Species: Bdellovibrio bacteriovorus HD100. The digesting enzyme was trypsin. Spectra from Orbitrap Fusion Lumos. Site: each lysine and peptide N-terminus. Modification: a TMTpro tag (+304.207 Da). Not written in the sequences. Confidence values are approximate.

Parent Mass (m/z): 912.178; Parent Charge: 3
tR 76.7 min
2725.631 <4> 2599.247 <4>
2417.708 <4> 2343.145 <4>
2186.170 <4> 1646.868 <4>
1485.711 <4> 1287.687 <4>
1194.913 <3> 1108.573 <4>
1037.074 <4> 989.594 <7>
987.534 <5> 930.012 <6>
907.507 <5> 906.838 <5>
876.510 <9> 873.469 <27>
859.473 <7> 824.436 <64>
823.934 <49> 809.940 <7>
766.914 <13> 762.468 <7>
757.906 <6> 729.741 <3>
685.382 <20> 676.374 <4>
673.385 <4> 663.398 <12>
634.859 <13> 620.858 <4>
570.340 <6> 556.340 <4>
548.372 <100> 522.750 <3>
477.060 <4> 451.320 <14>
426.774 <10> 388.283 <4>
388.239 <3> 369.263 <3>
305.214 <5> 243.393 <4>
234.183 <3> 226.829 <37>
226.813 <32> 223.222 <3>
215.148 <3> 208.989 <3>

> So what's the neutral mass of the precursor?
It is 2733.512 Da, since (m/z − 1.00728) × 3 gives that value.

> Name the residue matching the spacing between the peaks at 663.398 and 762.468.
Observed difference: 99.070. Matching residue: valine (V). Residue mass: 99.068.

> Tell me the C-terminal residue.
Lysine, written K.

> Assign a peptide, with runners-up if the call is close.
  KDTWETYNVLNVDPK (confidence 99%)

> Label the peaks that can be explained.
cleaved tag (305.214) | b1++ (369.263) | b2++ (426.774) | y1 (451.320) | y2 (548.372) | b4++ (570.340) | b5++ (634.859) | y3 (663.398) | b6-H2O++ (676.374) | b6++ (685.382) | b7-H2O++ (757.906) | y4 (762.468) | b7++ (766.914) | b8++ (823.934) | b8++ iso1 (824.436) | b9++ (873.469) | y5 (876.510) | b10++ (930.012) | y6 (989.594) | b8 (1646.868)